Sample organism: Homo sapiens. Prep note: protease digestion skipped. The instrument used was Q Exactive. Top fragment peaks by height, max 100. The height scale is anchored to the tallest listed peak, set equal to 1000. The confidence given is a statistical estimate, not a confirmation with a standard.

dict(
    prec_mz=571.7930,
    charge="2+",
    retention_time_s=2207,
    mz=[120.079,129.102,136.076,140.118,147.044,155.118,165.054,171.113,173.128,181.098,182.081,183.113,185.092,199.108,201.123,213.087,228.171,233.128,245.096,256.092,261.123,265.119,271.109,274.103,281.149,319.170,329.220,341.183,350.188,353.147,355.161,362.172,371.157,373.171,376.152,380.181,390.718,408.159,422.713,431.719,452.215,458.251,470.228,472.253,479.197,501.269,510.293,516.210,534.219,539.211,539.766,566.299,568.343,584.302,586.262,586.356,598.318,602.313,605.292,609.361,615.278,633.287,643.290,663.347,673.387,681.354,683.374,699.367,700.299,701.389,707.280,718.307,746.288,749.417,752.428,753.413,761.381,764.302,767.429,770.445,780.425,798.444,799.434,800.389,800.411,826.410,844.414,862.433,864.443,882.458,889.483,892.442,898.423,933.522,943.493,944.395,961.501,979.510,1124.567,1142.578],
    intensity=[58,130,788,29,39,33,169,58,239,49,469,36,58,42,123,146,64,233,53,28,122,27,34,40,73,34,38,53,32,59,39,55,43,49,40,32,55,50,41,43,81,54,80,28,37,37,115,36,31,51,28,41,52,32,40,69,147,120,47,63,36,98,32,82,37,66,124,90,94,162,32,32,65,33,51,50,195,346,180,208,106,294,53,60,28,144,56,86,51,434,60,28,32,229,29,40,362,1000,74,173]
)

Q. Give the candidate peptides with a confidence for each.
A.
1. YPDGTVKTVY (99%)

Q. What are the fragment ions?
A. 182.081 (y1); 281.149 (y2); 510.293 (y4); 609.361 (y5); 767.429 (y7); 882.458 (y8); 979.510 (y9); 261.123 (b2); 376.152 (b3); 534.219 (b5); 633.287 (b6); 761.381 (b7); 862.433 (b8); 431.719 (b8++); 961.501 (b9); 749.417 (y7-H2O); 864.443 (y8-H2O); 516.210 (b5-H2O); 615.278 (b6-H2O); 844.414 (b8-H2O); 422.713 (b8-H2O++); 943.493 (b9-H2O); 472.253 (b9-H2O++); 233.128 (a2); 605.292 (a6); 1142.578 (precursor); 173.128 (int. TV-CO); 183.113 (int. TV-H2O); 185.092 (int. PD-CO); 201.123 (int. TV); 213.087 (int. PD); 228.171 (int. VK); 256.092 (int. DGT-H2O); 274.103 (int. DGT); 329.220 (int. TVK); 371.157 (int. PDGT); 373.171 (int. DGTV); 470.228 (int. PDGTV); 598.318 (int. PDGTVK); 136.076 (Imm-Y)
Probable second peptide in the scan: M[Oxidation]PYAGGGGGPTY [z=2] - 245.096 (b2); 380.181 (y3); 408.159 (b3); 479.197 (b4); 707.280 (b8); 764.302 (b9)